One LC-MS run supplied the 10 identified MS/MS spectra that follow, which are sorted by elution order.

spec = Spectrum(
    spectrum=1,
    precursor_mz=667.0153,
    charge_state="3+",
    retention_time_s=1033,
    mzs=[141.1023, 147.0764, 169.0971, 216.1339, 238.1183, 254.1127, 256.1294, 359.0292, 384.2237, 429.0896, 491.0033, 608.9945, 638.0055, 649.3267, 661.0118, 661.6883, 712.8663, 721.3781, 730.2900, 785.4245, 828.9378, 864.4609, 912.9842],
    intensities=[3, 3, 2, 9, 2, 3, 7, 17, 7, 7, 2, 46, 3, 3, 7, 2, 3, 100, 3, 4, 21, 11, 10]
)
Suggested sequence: SSPASKPGSTPSRPSSAK[GG]R (90%)
Formula: C81H139N29O30
Protein's organism: Mus musculus
Ion assignments: 141.1023 -> int(PA-CO), 147.0764 -> a2, 169.0971 -> int(PA), 216.1339 -> int(SK), 238.1183 -> int(SPA-H2O), 254.1127 -> b3-H2O, 256.1294 -> int(SPA), 384.2237 -> int(PASK), 608.9945 -> y17+++, 638.0055 -> y18+++, 661.0118 -> p-H2O+++, 712.8663 -> b15++, 721.3781 -> y13++, 785.4245 -> y14++, 828.9378 -> y15++, 864.4609 -> y16++, 912.9842 -> y17++

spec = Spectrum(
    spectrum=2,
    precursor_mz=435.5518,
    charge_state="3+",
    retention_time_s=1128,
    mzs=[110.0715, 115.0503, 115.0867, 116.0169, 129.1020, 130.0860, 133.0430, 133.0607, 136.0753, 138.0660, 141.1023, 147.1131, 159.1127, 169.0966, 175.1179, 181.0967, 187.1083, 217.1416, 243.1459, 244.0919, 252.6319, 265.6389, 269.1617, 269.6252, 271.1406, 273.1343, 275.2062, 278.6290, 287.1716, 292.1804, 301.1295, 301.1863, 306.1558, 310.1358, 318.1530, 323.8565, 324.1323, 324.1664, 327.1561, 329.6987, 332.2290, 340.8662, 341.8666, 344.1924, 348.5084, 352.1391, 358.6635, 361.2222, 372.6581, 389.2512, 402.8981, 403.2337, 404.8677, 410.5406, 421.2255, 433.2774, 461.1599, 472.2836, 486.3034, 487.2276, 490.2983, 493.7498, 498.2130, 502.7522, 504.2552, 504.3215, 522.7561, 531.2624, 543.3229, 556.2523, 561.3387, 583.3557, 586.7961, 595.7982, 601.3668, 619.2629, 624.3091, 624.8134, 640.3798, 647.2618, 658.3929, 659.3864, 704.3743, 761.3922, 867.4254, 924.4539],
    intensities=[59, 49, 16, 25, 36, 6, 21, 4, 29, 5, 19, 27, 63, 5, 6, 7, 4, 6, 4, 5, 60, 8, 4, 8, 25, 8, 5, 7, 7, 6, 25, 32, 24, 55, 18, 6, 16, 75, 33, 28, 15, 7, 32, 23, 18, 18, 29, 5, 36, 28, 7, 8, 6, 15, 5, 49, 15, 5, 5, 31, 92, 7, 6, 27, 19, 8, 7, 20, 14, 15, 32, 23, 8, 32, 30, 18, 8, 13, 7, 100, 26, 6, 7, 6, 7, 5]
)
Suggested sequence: SVHYC[Carbamidomethyl]PATK[GG]K (99%)
Formula: C56H89N17O17S
Protein's organism: Mus musculus
Ion assignments: 110.0715 -> immonium H, 129.1020 -> y1-H2O, 130.0860 -> y1-NH3, 133.0430 -> immonium C(cam), 136.0753 -> immonium Y, 147.1131 -> y1, 159.1127 -> a2, 169.0966 -> b2-H2O, 187.1083 -> b2, 273.1343 -> int(HY-CO), 301.1295 -> int(HY), 306.1558 -> b3-H2O, 324.1323 -> b5++, 324.1664 -> b3, 329.6987 -> y5++, 344.1924 -> int(TK[GG]), 372.6581 -> b6++, 389.2512 -> y2, 461.1599 -> int(HYC[Carbamidomethyl]), 472.2836 -> y3-H2O, 487.2276 -> b4, 490.2983 -> y3, 543.3229 -> y4-H2O, 561.3387 -> y4, 619.2629 -> a5, 640.3798 -> y5-H2O, 647.2618 -> b5, 658.3929 -> y5

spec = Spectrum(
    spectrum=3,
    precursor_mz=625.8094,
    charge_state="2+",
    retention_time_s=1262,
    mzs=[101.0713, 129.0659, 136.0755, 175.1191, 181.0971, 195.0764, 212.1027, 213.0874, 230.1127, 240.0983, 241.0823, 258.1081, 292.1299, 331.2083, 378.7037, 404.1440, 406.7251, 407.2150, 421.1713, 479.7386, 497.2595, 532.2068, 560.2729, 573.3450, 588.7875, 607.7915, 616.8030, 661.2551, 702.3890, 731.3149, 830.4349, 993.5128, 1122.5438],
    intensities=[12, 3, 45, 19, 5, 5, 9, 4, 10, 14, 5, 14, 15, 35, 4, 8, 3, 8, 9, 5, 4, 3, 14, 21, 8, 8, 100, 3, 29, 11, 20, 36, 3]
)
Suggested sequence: QEYQEK[GG]GVR (99%)
Formula: C52H83N17O19
Protein's organism: Mus musculus
Ion assignments: 101.0713 -> a1, 136.0755 -> immonium Y, 175.1191 -> y1, 230.1127 -> a2, 240.0983 -> b2-H2O, 241.0823 -> b2-NH3, 258.1081 -> b2, 292.1299 -> int(YQ), 331.2083 -> y3, 404.1440 -> b3-NH3, 406.7251 -> y6-H2O++, 407.2150 -> y6-NH3++, 421.1713 -> b3, 497.2595 -> y7++, 532.2068 -> b4-NH3, 573.3450 -> y4, 616.8030 -> p-H2O++, 702.3890 -> y5, 993.5128 -> y7, 1122.5438 -> y8

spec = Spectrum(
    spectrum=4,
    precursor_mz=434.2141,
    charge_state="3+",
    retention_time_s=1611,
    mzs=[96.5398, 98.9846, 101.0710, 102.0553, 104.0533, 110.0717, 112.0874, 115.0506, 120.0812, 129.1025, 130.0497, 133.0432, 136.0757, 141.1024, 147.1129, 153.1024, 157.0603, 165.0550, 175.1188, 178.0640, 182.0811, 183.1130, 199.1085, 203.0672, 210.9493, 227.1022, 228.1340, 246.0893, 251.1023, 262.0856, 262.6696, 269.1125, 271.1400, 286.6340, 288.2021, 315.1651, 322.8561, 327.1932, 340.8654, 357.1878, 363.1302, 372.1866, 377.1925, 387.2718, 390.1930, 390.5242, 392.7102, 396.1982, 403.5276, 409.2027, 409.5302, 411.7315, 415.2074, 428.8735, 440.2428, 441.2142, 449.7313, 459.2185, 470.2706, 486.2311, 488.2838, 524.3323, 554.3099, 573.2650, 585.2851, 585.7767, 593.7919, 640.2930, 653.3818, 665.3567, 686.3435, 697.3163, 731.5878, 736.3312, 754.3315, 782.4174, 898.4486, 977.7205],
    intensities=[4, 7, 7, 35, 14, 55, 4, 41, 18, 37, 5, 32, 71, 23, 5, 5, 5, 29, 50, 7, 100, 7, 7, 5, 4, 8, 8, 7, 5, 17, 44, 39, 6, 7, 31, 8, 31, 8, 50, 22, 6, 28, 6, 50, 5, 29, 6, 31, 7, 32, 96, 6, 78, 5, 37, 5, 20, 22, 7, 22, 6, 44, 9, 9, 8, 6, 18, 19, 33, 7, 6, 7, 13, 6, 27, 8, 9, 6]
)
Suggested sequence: C[Carbamidomethyl]K[GG]NMEHVLR (99%)
Formula: C52H89N19O16S2
Protein's organism: Mus musculus
Ion assignments: 102.0553 -> immonium E, 104.0533 -> immonium M, 110.0717 -> immonium H, 112.0874 -> immonium R-NH3, 133.0432 -> a1, 175.1188 -> y1, 262.6696 -> y4++, 288.2021 -> y2, 327.1932 -> y5++, 387.2718 -> y3, 392.7102 -> y6++, 441.2142 -> y7-NH3++, 449.7313 -> y7++, 524.3323 -> y4, 653.3818 -> y5, 898.4486 -> y7

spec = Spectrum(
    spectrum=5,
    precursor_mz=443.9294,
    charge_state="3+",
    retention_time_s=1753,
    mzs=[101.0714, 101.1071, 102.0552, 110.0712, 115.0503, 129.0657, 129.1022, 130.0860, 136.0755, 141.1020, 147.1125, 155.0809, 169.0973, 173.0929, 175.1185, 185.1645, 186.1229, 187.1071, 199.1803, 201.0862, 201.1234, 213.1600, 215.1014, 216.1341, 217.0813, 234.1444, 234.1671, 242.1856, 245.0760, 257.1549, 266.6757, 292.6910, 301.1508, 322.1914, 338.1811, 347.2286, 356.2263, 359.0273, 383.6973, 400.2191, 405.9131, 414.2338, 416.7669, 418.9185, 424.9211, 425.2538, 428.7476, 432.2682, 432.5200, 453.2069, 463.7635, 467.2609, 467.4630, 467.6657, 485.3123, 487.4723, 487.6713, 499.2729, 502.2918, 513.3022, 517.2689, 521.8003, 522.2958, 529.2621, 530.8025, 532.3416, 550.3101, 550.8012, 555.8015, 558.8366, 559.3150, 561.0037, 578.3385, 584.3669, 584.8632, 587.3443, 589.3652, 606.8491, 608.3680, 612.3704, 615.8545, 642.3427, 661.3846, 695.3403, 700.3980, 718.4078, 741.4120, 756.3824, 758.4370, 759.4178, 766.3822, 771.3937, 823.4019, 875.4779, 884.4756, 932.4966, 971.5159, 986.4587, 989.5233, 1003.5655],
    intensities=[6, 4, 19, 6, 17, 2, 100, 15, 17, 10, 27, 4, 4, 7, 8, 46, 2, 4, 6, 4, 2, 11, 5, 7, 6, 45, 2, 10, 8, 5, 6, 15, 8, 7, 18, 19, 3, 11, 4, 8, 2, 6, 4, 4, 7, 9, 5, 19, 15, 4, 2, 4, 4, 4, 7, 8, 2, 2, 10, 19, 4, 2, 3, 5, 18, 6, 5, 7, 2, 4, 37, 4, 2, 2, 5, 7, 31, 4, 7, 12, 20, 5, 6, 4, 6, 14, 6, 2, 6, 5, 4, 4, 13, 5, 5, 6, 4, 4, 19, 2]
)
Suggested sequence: VLKGDVEK[GG]LSK (99%)
Formula: C58H104N16O19
Protein's organism: Mus musculus
Ion assignments: 101.1071 -> immonium K, 102.0552 -> immonium E, 129.1022 -> y1-H2O, 130.0860 -> y1-NH3, 147.1125 -> y1, 185.1645 -> a2, 213.1600 -> b2, 216.1341 -> y2-H2O, 234.1444 -> y2, 257.1549 -> b5++, 301.1508 -> int(KGD), 347.2286 -> y3, 400.2191 -> int(KGDV), 414.2338 -> int(LKGD), 513.3022 -> b5, 550.3101 -> y9-H2O++, 550.8012 -> y9-NH3++, 559.3150 -> y9++, 589.3652 -> y4, 606.8491 -> y10-H2O++, 612.3704 -> b6, 615.8545 -> y10++, 700.3980 -> y5-H2O, 718.4078 -> y5, 741.4120 -> b7, 932.4966 -> y7, 971.5159 -> y8-H2O, 989.5233 -> y8

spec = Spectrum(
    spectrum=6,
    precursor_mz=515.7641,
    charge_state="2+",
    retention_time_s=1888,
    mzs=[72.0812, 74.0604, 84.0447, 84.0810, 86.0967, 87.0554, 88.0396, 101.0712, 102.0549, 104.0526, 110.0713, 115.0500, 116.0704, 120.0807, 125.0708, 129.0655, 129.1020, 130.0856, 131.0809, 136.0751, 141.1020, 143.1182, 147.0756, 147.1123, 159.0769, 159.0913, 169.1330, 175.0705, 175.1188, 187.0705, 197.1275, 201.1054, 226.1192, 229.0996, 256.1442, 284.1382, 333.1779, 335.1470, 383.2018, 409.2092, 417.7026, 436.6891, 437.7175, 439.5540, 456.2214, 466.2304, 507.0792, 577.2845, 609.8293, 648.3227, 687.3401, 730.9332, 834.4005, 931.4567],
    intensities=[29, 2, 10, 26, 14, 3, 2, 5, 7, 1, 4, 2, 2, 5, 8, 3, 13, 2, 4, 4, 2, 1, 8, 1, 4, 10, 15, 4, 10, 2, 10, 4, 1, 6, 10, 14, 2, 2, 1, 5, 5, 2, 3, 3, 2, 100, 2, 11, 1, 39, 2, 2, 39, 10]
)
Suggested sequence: VPWAK[GG]C[Carbamidomethyl]R (99%)
Formula: C45H71N15O11S
Protein's organism: Mus musculus
Ion assignments: 72.0812 -> immonium V, 159.0913 -> immonium W, 169.1330 -> a2, 175.1188 -> y1, 197.1275 -> b2, 256.1442 -> int(PW-CO), 284.1382 -> int(PW), 335.1470 -> y2, 383.2018 -> b3, 417.7026 -> y5++, 466.2304 -> y6++, 577.2845 -> y3, 648.3227 -> y4, 834.4005 -> y5, 931.4567 -> y6

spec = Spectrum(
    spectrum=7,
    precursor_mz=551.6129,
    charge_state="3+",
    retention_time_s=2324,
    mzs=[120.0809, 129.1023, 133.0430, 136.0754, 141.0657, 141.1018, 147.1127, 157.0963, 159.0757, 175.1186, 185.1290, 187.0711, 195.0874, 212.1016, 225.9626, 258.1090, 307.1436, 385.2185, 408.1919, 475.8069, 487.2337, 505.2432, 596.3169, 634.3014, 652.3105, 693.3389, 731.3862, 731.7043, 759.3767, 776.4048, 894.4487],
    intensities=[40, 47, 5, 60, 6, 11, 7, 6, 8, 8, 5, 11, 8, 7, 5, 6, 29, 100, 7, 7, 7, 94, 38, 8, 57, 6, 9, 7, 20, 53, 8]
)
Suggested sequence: RIDPNYK[GG]FPTC[Carbamidomethyl]K (99%)
Formula: C73H113N21O21S
Protein's organism: Mus musculus
Ion assignments: 120.0809 -> immonium F, 129.1023 -> y1-H2O, 133.0430 -> immonium C(cam), 136.0754 -> immonium Y, 147.1127 -> y1, 212.1016 -> int(PN), 307.1436 -> y2, 385.2185 -> b3, 408.1919 -> y3, 487.2337 -> y4-H2O, 505.2432 -> y4, 596.3169 -> b5, 634.3014 -> y5-H2O, 652.3105 -> y5, 731.3862 -> a6, 759.3767 -> b6, 894.4487 -> y6

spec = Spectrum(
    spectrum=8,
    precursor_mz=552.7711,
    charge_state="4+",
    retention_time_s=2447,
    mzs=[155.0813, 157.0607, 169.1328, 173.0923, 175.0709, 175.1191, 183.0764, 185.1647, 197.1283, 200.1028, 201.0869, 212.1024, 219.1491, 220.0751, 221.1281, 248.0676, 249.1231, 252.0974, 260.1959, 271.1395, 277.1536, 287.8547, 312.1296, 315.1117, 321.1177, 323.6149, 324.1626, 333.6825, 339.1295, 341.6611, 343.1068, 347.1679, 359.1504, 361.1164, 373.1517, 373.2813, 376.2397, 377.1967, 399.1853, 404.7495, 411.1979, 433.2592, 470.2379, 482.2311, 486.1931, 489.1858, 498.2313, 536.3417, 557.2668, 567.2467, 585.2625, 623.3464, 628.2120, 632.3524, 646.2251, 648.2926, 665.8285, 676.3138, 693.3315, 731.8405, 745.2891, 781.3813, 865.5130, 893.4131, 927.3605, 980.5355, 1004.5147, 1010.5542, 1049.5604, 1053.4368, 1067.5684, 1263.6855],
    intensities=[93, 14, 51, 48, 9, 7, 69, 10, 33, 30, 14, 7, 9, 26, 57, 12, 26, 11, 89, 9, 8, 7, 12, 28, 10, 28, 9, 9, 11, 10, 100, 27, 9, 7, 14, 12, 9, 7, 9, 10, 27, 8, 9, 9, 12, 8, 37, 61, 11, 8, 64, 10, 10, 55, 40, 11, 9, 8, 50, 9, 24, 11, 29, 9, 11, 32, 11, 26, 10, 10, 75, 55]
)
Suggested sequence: EAC[Carbamidomethyl]SSSSHVPVSDSK[GG]YILK (99%)
Formula: C93H150N26O34S
Protein's organism: Mus musculus
Ion assignments: 173.0923 -> a2, 183.0764 -> b2-H2O, 201.0869 -> b2, 260.1959 -> y2, 312.1296 -> int(SSH), 324.1626 -> int(SHV), 343.1068 -> b3-H2O, 361.1164 -> b3, 373.2813 -> y3, 399.1853 -> int(PVSD), 411.1979 -> int(SSHV), 433.2592 -> y6++, 536.3417 -> y4, 623.3464 -> y10-H2O++, 632.3524 -> y10++, 865.5130 -> y6, 927.3605 -> b9-H2O, 980.5355 -> y7, 1049.5604 -> y8-H2O, 1067.5684 -> y8, 1263.6855 -> y10

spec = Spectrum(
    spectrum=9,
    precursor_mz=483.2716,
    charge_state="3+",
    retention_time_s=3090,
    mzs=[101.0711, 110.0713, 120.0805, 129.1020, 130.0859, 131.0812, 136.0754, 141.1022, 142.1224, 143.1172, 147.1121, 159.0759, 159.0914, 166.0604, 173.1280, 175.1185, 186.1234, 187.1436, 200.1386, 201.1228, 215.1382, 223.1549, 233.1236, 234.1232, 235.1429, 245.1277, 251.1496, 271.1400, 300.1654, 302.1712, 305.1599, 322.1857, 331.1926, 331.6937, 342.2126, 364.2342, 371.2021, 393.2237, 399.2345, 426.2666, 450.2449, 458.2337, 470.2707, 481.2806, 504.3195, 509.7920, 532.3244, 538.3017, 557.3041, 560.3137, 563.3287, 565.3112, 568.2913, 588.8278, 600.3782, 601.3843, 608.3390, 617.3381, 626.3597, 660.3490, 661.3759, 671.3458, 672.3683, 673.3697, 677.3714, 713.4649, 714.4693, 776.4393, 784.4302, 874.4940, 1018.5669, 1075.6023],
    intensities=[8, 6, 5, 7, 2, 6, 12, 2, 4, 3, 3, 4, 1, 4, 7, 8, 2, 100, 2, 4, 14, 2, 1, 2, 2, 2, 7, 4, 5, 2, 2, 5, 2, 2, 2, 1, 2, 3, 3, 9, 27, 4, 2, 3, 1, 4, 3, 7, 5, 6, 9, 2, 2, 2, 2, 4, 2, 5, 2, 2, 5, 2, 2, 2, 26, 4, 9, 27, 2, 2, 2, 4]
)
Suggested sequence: TISAGK[GG]VNLGAFR (99%)
Formula: C63H106N20O19
Protein's organism: Mus musculus
Ion assignments: 120.0805 -> immonium F, 131.0812 -> int(SA-CO), 159.0759 -> int(SA), 173.1280 -> int(IS-CO), 175.1185 -> y1, 187.1436 -> a2, 201.1228 -> int(IS), 215.1382 -> b2, 300.1654 -> int(GK[GG]), 302.1712 -> b3, 305.1599 -> y2-NH3, 322.1857 -> y2, 342.2126 -> int(K[GG]V), 371.2021 -> int(AGK[GG]), 393.2237 -> y3, 399.2345 -> int(GK[GG]V), 450.2449 -> y4, 458.2337 -> int(SAGK[GG]), 470.2707 -> int(AGK[GG]V), 509.7920 -> y8++, 538.3017 -> y9++, 563.3287 -> y5, 565.3112 -> y10-NH3++, 617.3381 -> y11++, 660.3490 -> y6-NH3, 672.3683 -> b6, 677.3714 -> y6, 776.4393 -> y7, 1018.5669 -> y8, 1075.6023 -> y9

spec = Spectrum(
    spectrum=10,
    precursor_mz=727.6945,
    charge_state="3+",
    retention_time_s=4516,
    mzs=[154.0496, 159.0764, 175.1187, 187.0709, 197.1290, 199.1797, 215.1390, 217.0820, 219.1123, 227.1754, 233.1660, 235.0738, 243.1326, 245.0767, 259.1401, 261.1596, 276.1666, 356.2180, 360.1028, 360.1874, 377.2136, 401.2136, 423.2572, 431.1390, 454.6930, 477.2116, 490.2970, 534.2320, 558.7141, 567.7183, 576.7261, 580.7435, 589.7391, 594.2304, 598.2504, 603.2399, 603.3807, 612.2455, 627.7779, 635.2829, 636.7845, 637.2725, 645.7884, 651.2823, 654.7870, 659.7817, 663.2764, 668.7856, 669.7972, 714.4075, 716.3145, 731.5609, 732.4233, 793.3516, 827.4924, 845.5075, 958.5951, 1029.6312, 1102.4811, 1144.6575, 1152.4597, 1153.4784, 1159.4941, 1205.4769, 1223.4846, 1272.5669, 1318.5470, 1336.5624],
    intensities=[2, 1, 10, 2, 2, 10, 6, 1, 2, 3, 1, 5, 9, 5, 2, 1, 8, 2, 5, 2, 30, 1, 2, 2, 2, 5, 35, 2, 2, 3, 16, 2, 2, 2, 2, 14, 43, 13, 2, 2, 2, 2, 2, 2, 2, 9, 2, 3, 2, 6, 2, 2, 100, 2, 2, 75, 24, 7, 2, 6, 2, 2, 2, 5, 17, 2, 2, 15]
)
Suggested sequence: SM[Oxidation]K[GG]GTGTDEDALIEILTTR (99%)
Formula: C89H153N25O36S
Protein's organism: Mus musculus
Ion assignments: 159.0764 -> int(GT), 175.1187 -> y1, 187.0709 -> int(DA), 197.1290 -> int(LT-H2O), 199.1797 -> int(LI-CO), 215.1390 -> int(LT), 217.0820 -> int(TD), 227.1754 -> int(LI), 235.0738 -> b2, 243.1326 -> int(IE), 245.0767 -> int(DE), 259.1401 -> y2-NH3, 276.1666 -> y2, 356.2180 -> int(LIE), 360.1028 -> int(DED), 360.1874 -> y3-NH3, 377.2136 -> y3, 401.2136 -> int(K[GG]GT), 423.2572 -> y7++, 431.1390 -> int(DEDA), 454.6930 -> b8++, 477.2116 -> b3, 490.2970 -> y4, 534.2320 -> b4, 567.7183 -> b10-H2O++, 576.7261 -> b10++, 603.2399 -> b11-H2O++, 603.3807 -> y5, 612.2455 -> b11++, 635.2829 -> b5, 659.7817 -> b12-H2O++, 668.7856 -> b12++, 714.4075 -> y6-H2O, 716.3145 -> b13-H2O++, 732.4233 -> y6, 793.3516 -> b7, 827.4924 -> y7-H2O, 845.5075 -> y7, 958.5951 -> y8, 1029.6312 -> y9, 1144.6575 -> y10, 1205.4769 -> b11-H2O, 1223.4846 -> b11, 1272.5669 -> b12-CH4SO, 1318.5470 -> b12-H2O, 1336.5624 -> b12

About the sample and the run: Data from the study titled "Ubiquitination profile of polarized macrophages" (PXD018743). The sample analysed here came from Mus musculus. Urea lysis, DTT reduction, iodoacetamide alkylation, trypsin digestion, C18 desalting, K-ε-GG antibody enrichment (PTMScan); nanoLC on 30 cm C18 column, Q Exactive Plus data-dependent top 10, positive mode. Enzyme: trypsin. Fragmentation technique: HCD.